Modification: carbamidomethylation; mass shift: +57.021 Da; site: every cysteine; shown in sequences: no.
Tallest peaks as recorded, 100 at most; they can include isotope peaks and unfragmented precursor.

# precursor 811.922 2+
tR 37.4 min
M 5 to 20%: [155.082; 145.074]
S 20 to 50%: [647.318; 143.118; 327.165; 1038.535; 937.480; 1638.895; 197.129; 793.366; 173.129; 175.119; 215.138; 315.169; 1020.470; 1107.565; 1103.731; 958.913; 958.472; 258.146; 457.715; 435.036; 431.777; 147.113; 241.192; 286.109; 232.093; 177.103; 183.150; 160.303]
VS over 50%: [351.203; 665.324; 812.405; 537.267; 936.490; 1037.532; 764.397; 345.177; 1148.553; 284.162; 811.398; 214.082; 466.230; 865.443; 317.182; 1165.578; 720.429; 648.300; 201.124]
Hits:
1. ISSGIQTATVQADGFK | confident, 99%
Molecular formula: C70H115N19O25; From protein: Long chain acyl-CoA synthetase 7, peroxisomal (MMYC01_201421, A0A175WC15); Residues: 356-371; Measured neutral mass: 1621.829 Da
Assignments: y1 = 147.11, y3 = 351.20, y4 = 466.23, y5 = 537.27, y6 = 665.32, y7 = 764.40, y8 = 865.44, y10 = 1037.53, y11 = 1165.58, b2 = 201.12, b4 = 345.18, y6-18 = 647.32, y6-17 = 648.30, y11-17 = 1148.55, b4-18 = 327.17, a2 = 173.13, a4 = 317.18, int. SSG-18 = 214.08, int. SSG = 232.09, int. SGI = 258.15, y10 13C = 1038.54

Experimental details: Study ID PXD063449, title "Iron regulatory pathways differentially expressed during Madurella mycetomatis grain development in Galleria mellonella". The sample was prepared from Madurella mycetomatis. Sample details: strain: MM55; material: mycelia; treatment: iron limitation; time: 7 days; medium: iron-deplete yeast nitrogen base with glucose and glutamine, pH 6.5; extract: SDS lysate, FASP tryptic digest. Enzyme used for proteolysis: trypsin. Run on Q Exactive, fragmented with HCD.